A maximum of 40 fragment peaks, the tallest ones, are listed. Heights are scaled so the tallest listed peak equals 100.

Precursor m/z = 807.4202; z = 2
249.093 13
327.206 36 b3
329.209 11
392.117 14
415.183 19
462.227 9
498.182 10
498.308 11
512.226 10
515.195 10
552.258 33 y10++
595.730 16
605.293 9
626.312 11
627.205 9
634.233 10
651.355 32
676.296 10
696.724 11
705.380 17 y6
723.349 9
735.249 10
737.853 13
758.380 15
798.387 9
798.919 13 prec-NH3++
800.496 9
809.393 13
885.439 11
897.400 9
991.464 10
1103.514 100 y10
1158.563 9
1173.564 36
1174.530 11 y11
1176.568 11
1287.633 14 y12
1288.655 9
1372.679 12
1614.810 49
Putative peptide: NLVLAPGEDGVLTC(cam)R (90%)
Modified residues: carbamidomethylation on C14 | Molecular formula: C68H116N20O23S | Explained intensity: 33% | Bond coverage: 4 of 14 | From protein: Neuronal cell adhesion molecule-like (LOC116038769, A0A8D0D970) | Protein positions: 356-370 | Neutral mass: 1612.826 Da

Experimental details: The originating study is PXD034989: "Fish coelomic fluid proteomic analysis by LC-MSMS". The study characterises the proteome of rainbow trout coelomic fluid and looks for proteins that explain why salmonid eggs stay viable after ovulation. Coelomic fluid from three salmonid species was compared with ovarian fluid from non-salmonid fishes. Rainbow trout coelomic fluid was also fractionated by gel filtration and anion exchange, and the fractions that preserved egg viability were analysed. Peptides were generated by digestion with trypsin. Which instrument? timsTOF Pro.